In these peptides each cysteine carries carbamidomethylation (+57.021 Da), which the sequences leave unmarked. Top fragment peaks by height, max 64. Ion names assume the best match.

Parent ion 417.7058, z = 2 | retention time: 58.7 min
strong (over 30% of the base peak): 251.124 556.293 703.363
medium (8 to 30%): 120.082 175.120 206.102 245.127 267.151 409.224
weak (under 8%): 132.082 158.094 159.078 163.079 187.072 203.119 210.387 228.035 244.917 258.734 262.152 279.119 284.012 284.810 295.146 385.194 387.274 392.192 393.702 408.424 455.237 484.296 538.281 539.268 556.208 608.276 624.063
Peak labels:
m/z 175.120: y1 +R
m/z 262.152: y2 +S
m/z 409.224: y3 +F
m/z 556.293: y4 +F
m/z 703.363: y5 +F
m/z 279.119: b2 +MF
m/z 158.094: y1-NH3
m/z 245.127: y2-NH3
m/z 392.192: y3-NH3
m/z 538.281: y4-H2O
m/z 539.268: y4-NH3
m/z 251.124: a2
m/z 267.151: FF-CO internal
m/z 295.146: FF internal
m/z 120.082: F immonium
Shortlist:
1) MFFFSR (0.99)
Mods: none; Formula: C41H55N9O8S; Calculated mass: 833.3894 Da; Share of listed intensity explained: 82%; Cleavages seen: 5 of 5; Source protein: rRNA methyltransferase 3, mitochondrial (MRM3, Q9HC36); Position in protein: 143-148; Protein's organism: Homo sapiens; Precursor neutral mass: 833.397 Da

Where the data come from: The sample was prepared from Homo sapiens. Protease for the digest: trypsin. Fragmentation type: HCD.